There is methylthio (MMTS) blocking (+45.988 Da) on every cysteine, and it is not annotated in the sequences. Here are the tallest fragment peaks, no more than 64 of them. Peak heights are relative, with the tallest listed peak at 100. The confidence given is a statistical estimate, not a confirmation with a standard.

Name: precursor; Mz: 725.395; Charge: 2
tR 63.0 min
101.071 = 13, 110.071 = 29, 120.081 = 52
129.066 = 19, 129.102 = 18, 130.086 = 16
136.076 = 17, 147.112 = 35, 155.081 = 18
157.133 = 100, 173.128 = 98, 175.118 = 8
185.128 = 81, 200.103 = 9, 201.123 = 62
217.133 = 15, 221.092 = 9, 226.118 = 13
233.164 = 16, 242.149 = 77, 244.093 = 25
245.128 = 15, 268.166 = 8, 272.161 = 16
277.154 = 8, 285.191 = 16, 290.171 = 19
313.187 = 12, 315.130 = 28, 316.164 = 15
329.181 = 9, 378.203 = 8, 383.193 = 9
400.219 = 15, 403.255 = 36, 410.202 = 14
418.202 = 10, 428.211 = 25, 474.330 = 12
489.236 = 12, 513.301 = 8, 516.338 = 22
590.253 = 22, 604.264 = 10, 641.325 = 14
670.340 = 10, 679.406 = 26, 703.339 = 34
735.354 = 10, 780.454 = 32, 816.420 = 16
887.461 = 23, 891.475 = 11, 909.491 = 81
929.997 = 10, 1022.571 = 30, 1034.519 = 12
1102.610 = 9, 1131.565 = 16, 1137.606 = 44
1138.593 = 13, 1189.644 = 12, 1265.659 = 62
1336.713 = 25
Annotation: 101.071 [int AG-28], 129.066 [int AG], 129.102 [y1-18], 130.086 [y1-17], 136.076 [immonium Y], 147.112 [y1], 157.133 [a2], 185.128 [b2], 200.103 [int AGA], 242.149 [b3], 244.093 [int GAD], 272.161 [y2-18], 277.154 [int YL], 285.191 [a4], 290.171 [y2], 313.187 [b4], 315.130 [int AGAD], 378.203 [int TYL], 400.219 [a5], 403.255 [y3], 410.202 [b5-18], 428.211 [b5], 516.338 [y4], 670.340 [b7], 679.406 [y5], 780.454 [y6], 891.475 [y7-18], 909.491 [y7], 1022.571 [y8], 1137.606 [y9], 1265.659 [y11], 1336.713 [y12]
Best candidate: LAGADIETYLLE(me)K
P(correct): 0.90
Mods: methylation on E12
Matched intensity: 60%
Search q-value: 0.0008
Protein match: Myosin heavy chain, muscle-like isoform X2 (LOC103524328, A0A3Q0JLG5)
Position in protein: 258-270
Species: Diaphorina citri
Neutral mass: 1448.775 Da
Order not fixed by the main ion series: none

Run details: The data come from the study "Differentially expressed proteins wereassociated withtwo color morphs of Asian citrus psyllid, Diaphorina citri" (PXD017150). Organism: Diaphorina citri. Proteolysis was carried out with trypsin. Analysis was carried out on Q Exactive.